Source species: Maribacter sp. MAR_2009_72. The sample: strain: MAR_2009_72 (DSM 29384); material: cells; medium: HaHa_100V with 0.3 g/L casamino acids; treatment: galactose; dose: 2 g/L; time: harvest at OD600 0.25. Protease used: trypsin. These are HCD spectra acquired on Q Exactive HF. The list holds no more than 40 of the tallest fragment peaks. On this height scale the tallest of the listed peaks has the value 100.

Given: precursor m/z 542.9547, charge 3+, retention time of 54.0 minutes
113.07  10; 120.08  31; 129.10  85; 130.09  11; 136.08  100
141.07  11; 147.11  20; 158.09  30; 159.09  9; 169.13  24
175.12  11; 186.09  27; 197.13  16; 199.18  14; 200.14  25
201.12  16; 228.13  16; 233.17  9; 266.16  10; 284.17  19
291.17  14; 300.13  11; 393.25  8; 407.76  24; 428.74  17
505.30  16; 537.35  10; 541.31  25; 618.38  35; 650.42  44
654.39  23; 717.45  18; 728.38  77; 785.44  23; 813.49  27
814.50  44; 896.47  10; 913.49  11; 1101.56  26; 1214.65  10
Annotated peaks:
m/z 129.10: y1-H2O
m/z 130.09: y1-NH3
m/z 147.11: y1
m/z 158.09: a2
m/z 186.09: b2
m/z 266.16: y2-H2O
m/z 284.17: y2
m/z 300.13: b3
m/z 541.31: y5
m/z 654.39: y6
m/z 785.44: y7
m/z 896.47: y8-NH3
m/z 913.49: y8
m/z 1101.56: y10
m/z 1214.65: y11
Match: NANIIGMQMLSGIHK
Confidence in the match: 99%
Runners-up: none found
PTMs: none | Molecular formula: C69H119N21O20S2 | Monoisotopic mass: 1625.8382 Da | Error: +2.5 ppm | Matched intensity: 35% | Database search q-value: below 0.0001
Apparently also in the isolation window: TPKPILYPVLTLSGK, charge 3, m/z 543.00; its peaks: y3 291.17, y5 505.30, y6 618.38, b6 650.42, y7 717.45, b7 813.49, y8 814.50